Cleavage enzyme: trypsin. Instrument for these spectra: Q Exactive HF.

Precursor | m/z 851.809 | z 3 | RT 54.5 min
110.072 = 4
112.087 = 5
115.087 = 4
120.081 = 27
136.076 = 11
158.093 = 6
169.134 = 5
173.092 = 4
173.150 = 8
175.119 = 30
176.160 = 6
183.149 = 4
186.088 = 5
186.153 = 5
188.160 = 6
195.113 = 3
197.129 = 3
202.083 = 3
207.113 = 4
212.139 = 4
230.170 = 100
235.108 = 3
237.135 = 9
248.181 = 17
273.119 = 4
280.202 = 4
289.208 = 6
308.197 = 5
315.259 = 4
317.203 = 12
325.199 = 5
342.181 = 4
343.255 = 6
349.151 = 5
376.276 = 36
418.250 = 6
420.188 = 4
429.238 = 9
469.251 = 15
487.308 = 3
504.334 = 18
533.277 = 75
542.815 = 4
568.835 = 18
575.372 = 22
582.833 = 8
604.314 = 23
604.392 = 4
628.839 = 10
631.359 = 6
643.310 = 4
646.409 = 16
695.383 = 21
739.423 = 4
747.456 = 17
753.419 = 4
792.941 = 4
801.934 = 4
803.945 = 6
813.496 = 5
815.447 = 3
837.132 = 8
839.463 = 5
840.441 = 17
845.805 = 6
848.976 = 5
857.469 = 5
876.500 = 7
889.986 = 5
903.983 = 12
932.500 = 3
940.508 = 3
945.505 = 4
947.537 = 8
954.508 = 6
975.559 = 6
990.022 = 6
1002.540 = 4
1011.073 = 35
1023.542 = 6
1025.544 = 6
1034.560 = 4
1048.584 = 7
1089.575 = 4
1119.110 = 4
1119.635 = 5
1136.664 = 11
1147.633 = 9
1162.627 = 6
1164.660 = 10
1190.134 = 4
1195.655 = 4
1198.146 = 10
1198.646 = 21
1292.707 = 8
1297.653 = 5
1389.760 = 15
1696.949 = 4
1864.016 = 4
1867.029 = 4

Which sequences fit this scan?
[+229.1629]-STDAPRPPLPPFTAETAAQK[+229.1629] - secure

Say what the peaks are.
intact tag 230.170
b3+ 533.277
y1+ 376.276
y17++ 1011.073
imm F 120.081
b4+ 604.314
y3+ 575.372
y11++ 695.383
y2+ 504.334
y5+ 747.456
b6-NH3+ 840.441
y4+ 646.409
y11+ 1389.760
b7-NH3++ 469.251
b1+ 317.203
b15++ 903.983
a9+ 1136.664
b9+ 1164.660
b9-NH3+ 1147.633
b6++ 429.238
y7+ 947.537
y10+ 1292.707
b9++ 582.833
y8+ 1048.584
y6+ 876.500
b18++ 1025.544
b17++ 990.022
y16++ 975.559
b2+ 418.250
b13++ 803.945
a1+ 289.208
b10++ 631.359
precursor-H2O+++ 845.805
y14++ 848.976
b6+ 857.469
imm R-NH3 112.087
int PPL 308.197
int APR 325.199
b14++ 839.463
b16-H2O++ 945.505
b19++ 1089.575
b12++ 753.419
y14+ 1696.949
y9+ 1195.655
int PPF 342.181
y19++ 1119.110
int TA 173.092
int PPFTAE 643.310
y2-NH3+ 487.308
int PP 195.113

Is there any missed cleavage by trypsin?
No, none.

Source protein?
Uncharacterized protein (Synpcc7942_1039, Q31PF0), residues 2 to 21.

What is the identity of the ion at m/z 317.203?
The signal at m/z 317.203 is annotated b1+: the first residue (S), charge 1+.

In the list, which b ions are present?
b1, b2, b3, b4, b6, b9, b10, b12, b13, b14, b15, b17, b18 and b19.